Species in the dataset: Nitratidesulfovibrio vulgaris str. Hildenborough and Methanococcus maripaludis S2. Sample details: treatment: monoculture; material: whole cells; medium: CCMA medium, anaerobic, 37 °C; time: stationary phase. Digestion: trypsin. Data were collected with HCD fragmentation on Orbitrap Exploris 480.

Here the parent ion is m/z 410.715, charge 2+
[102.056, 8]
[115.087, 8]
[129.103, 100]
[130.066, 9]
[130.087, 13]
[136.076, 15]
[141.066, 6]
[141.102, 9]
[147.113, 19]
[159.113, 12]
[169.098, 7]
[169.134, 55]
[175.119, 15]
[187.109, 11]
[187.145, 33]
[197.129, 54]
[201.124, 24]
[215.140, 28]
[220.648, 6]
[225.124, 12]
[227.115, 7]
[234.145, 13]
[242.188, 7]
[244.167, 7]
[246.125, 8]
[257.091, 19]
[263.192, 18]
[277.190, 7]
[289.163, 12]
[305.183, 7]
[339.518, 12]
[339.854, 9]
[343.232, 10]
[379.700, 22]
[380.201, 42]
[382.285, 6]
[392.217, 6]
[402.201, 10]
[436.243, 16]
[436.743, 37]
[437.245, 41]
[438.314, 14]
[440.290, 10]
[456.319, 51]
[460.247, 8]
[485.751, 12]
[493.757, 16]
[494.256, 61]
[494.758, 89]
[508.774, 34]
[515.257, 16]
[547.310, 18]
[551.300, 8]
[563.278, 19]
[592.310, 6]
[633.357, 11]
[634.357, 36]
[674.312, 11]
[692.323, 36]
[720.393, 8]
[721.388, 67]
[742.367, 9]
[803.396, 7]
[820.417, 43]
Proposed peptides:
1. KEGNSSAK [0.85]
PTMs: none
Monoisotopic mass: 819.4086 Da
Bonds covered: 5 of 7
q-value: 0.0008
Taxon: Methanococcus maripaludis
Precursor neutral mass: 819.415 Da
Cleavage: one end was not made by the enzyme
Residues whose order the peaks leave open: G3-N4, S6-A7
Fragment ions: 102.056 is Imm-E, 129.103 is y1-H2O, 130.087 is y1-NH3, 147.113 is y1, 201.124 is y2-NH3, 305.183 is y3, 392.217 is y4, 402.201 is parent-NH3 2+, 563.278 is y6, 674.312 is b7, 692.323 is y7, 820.417 is parent